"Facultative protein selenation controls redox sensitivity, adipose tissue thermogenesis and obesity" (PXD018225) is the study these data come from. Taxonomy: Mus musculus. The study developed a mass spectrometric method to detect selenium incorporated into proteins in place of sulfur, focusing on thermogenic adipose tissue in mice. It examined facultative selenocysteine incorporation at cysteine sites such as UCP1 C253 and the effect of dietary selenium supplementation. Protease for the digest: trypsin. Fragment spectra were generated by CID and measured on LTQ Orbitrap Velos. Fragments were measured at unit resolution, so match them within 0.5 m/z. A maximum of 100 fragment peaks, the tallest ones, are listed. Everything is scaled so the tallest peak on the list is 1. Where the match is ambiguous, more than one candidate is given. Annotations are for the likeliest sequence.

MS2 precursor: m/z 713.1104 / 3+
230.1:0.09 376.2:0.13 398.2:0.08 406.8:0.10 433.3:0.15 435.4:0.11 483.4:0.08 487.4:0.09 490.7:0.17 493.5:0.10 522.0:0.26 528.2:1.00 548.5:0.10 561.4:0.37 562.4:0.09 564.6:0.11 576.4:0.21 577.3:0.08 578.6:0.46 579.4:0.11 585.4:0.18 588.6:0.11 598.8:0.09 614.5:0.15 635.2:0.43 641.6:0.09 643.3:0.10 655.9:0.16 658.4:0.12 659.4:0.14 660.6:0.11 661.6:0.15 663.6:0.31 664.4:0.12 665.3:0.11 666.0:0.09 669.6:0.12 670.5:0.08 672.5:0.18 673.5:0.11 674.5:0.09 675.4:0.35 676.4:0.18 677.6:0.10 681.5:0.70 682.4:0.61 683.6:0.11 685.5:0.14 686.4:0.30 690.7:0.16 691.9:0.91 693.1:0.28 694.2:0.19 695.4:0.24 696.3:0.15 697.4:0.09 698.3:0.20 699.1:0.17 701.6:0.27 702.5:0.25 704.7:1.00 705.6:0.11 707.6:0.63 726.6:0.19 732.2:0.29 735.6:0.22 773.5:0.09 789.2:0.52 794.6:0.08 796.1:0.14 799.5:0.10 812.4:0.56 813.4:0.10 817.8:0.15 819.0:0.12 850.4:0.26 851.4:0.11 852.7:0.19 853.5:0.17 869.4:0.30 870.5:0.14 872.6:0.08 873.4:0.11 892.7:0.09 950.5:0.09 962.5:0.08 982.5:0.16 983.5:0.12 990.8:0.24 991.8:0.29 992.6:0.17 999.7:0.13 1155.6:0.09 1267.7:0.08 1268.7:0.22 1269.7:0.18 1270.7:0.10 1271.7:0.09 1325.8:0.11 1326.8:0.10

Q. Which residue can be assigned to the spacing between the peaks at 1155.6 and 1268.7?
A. With a residue mass of 113.1, leucine or isoleucine (L/I) matches the gap of 113.1.

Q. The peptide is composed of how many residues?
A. It contains 15 residues.

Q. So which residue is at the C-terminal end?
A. The residue is lysine (K).

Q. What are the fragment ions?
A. 376.2 y1, 433.3 y2, 561.4 y4, 675.4 y5, 812.4 y6, 869.4 y7, 435.4 y7++, 982.5 y8, 548.5 y9++, 773.5 b3, 493.5 b5++, 522.0 b6++, 1155.6 b7, 578.6 b7++, 1268.7 b8, 635.2 b8++, 1325.8 b9, 663.6 b9++, 732.2 b10++, 789.2 b11++, 817.8 b12++, 794.6 y6-H2O, 872.6 b4 or b14-H2O++, 562.4 y4 13C, 676.4 y5 13C, 813.4 y6 13C, 870.5 y7 13C, 983.5 y8 13C, 1269.7 b8 13C, 1326.8 b9 13C

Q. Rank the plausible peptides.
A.
- (tmt)-K(tmt)GEVLGLLGHNGAGK(tmt), probability 0.99

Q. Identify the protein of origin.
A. ATP-binding cassette sub-family A member 9 (Abca9, Q8K449), residues 1317 to 1331.